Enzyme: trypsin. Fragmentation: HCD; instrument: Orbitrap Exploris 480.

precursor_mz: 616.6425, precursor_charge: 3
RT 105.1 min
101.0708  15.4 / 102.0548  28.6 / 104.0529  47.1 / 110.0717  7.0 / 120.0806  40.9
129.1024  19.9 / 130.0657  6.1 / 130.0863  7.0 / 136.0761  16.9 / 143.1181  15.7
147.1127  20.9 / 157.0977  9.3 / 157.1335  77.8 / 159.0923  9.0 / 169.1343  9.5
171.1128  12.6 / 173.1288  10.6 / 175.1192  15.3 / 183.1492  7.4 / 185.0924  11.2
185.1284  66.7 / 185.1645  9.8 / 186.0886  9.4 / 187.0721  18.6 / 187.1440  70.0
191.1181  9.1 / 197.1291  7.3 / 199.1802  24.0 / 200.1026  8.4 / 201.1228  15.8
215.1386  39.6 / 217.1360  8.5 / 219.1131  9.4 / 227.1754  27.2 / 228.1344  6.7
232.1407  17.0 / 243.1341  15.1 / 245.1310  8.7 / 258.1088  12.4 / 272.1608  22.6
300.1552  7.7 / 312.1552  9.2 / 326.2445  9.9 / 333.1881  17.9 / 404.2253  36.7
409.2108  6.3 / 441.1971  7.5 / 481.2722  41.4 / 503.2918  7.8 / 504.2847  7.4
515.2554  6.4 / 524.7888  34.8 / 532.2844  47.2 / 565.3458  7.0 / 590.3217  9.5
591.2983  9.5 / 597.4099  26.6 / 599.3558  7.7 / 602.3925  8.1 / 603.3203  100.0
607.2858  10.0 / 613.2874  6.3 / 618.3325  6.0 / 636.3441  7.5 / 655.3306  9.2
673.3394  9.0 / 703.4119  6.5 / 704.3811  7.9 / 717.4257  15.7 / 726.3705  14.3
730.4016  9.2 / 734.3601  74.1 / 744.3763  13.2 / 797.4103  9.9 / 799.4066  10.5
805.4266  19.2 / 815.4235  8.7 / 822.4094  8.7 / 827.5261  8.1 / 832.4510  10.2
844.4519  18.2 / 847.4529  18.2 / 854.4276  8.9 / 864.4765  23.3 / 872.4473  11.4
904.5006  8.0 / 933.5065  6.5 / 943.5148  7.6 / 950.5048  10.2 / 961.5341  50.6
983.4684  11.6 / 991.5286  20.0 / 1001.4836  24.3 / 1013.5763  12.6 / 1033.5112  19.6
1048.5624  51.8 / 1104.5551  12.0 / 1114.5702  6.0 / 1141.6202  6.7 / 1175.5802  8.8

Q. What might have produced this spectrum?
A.
1) TIEESLAAGELMAQATGR (very high, 99%)

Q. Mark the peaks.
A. 175.1192 -> y(1)+ | 232.1407 -> y(2)+ | 333.1881 -> y(3)+ | 404.2253 -> y(4)+ | 532.2844 -> y(5)+ | 603.3203 -> y(6)+ | 734.3601 -> y(7)+ | 847.4529 -> y(8)+ | 1033.5112 -> y(10)+ | 1104.5551 -> y(11)+ | 1175.5802 -> y(12)+ | 215.1386 -> b(2)+ | 673.3394 -> b(6)+ | 744.3763 -> b(7)+ | 815.4235 -> b(8)+ | 872.4473 -> b(9)+ | 1001.4836 -> b(10)+ | 1114.5702 -> b(11)+ | 515.2554 -> y(5)-NH3+ | 197.1291 -> b(2)-H2O+ | 655.3306 -> b(6)-H2O+ | 726.3705 -> b(7)-H2O+ | 797.4103 -> b(8)-H2O+ | 854.4276 -> b(9)-H2O+ | 983.4684 -> b(10)-H2O+ | 187.1440 -> a(2)+ | 200.1026 -> AAG internal | 258.1088 -> AGE internal | 272.1608 -> SLA internal | 300.1552 -> GEL internal | 101.0708 -> immonium Q | 102.0548 -> immonium E | 104.0529 -> immonium M

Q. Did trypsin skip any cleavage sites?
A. Missed cleavages: none.